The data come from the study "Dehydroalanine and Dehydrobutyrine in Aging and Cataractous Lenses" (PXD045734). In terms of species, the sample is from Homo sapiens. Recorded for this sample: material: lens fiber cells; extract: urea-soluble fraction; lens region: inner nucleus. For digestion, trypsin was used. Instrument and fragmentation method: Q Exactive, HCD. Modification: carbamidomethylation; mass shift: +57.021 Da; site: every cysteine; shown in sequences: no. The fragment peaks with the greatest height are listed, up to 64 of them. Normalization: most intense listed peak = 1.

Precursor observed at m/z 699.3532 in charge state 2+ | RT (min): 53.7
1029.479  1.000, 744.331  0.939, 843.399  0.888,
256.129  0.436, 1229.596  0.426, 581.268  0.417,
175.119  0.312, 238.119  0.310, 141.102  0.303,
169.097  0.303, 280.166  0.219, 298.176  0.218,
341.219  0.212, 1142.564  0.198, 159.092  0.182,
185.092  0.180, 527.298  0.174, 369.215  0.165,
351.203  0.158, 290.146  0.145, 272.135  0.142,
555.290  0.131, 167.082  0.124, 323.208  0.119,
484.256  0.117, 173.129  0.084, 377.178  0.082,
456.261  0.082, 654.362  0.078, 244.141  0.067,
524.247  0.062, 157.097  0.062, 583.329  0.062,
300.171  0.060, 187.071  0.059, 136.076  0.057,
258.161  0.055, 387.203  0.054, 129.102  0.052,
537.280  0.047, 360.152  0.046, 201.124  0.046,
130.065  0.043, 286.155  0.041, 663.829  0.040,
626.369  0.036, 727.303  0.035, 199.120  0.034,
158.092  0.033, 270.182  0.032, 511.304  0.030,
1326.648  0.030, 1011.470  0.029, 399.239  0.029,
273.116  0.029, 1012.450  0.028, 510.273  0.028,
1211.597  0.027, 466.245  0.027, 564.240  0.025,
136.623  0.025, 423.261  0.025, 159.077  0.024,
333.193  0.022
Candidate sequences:
#1 APSLWVYGFSDR (99%)
Chemical formula: C66H92N16O18
Monoisotopic mass: 1396.6776 Da
Mass error: +10.2 ppm
Cleavages seen: 11 of 11
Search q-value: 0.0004
Protein match: Beta-crystallin B1 (CRYBB1, P53674)
Stretches of unproven order: none
Peak annotations: {"136.076": "imm Y", "141.102": "a2", "157.097": "internal PS-CO", "158.092": "y1-NH3", "159.092": "imm W", "167.082": "internal PS-H2O", "169.097": "b2", "173.129": "internal SL-CO", "175.119": "y1", "185.092": "internal PS", "201.124": "internal SL", "238.119": "b3-H2O", "256.129": "b3", "258.161": "internal WV-CO", "272.135": "y2-H2O", "273.116": "y2-NH3", "280.166": "internal PSL-H2O", "286.155": "internal WV", "290.146": "y2", "298.176": "internal PSL", "300.171": "internal LW", "341.219": "a4", "351.203": "b4-H2O", "360.152": "y3-NH3", "369.215": "b4", "377.178": "y3", "387.203": "internal SLW", "399.239": "internal LWV", "484.256": "internal PSLW", "524.247": "y4", "527.298": "a5", "537.280": "b5-H2O", "555.290": "b5", "564.240": "y5-NH3", "581.268": "y5", "583.329": "internal PSLWV", "626.369": "a6", "654.362": "b6", "663.829": "y11++", "727.303": "y6-NH3", "744.331": "y6", "843.399": "y7", "1011.470": "y8-H2O", "1012.450": "y8-NH3", "1029.479": "y8", "1142.564": "y9", "1229.596": "y10", "1326.648": "y11"}